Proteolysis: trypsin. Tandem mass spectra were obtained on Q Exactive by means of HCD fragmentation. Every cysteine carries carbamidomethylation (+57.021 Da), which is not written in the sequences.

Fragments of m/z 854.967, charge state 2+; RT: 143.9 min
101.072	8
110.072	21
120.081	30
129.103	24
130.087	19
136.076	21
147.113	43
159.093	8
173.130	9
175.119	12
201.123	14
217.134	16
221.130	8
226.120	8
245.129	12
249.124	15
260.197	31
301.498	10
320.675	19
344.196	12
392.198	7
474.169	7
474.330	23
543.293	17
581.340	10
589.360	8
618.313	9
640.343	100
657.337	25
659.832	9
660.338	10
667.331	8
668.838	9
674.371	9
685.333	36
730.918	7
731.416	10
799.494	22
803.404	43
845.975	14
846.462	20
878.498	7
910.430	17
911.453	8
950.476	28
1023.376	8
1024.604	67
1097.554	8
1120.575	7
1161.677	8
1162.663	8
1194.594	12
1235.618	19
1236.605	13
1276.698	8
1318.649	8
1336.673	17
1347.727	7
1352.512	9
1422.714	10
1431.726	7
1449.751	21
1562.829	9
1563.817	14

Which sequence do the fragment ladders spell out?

The precursor m/z of 854.967 at charge 2+ translates to a neutral mass of 1707.919 Da.

y series from the C-terminal end, starting value H2O + H+ (19.018):
y1 147.113: +128.095 = K
y2 260.197: +113.084 = L/I
y4 474.330: +214.133 = a gap that fits L/I + T (order open)
y5 589.360: +115.030 = D
y7 799.494: +210.134 = a gap that fits L/I + P (order open)
y9 1024.604: +225.110 = a gap that fits P + Q (order open)
y10 1161.677: +137.073 = H
y11 1276.698: +115.021 = D
y12 1347.727: +71.029 = A
Last y ion to MH+: 361.20 = a gap of unknown composition

Here is the b series, read from the N-terminus and starting from a proton (1.007):
b2 249.124: +248.117 = a gap that fits F + T (order open)
b(n) 685.333: +436.209 = a gap of unknown composition
b(n) 910.430: +225.097 = a gap that fits P + Q (order open)
b(n) 1120.575: +210.145 = a gap that fits L/I + P (order open)
b(n) 1235.618: +115.043 = D
b(n) 1336.673: +101.055 = T
b(n) 1449.751: +113.078 = L/I
b(n) 1562.829: +113.078 = L/I
Step from the last b ion to MH+ less water: 128.09 = K

Given the precursor mass, the b ion at 249.124 and the y ion at 1347.727 break bonds that are 113.08 apart: L/I

That gives (248.117 Da)LADH(225.097 Da)(210.145 Da)DTLLK; these steps do not settle the rest. Read L as L or I.

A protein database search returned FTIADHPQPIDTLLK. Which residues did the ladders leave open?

Gap 248.117 -> FT (248.116)
Gap 225.097 -> PQ (225.111)
Gap 210.145 -> PI (210.137)
The whole peptide comes to 1707.920 Da, against 1707.919 measured.

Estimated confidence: near certain, 99%
Labelled peaks: imm Q at 101.07; imm H at 110.07; imm F at 120.08; y1-H2O at 129.10; y1-NH3 at 130.09; y1 at 147.11; a2 at 221.13; internal PQ at 226.12; b2 at 249.12; y2 at 260.20; b3-H2O at 344.20; y4 at 474.33; y10++ at 581.34; y5 at 589.36; b11++ at 618.31; a6 at 657.34; b12-H2O++ at 659.83; b12-H2O++ iso1 at 660.34; b6-H2O at 667.33; b12++ at 668.84; y12++ at 674.37; b6 at 685.33; y13++ at 730.92; y13++ iso1 at 731.42; y7 at 799.49; p-H2O++ at 845.98; p-NH3++ at 846.46; b8 at 910.43; y9 at 1024.60; b10 at 1120.58; y10 at 1161.68; b11 at 1235.62; y11 at 1276.70; b12-H2O at 1318.65; b12 at 1336.67; y12 at 1347.73; b13-H2O at 1431.73; b13 at 1449.75; b14 at 1562.83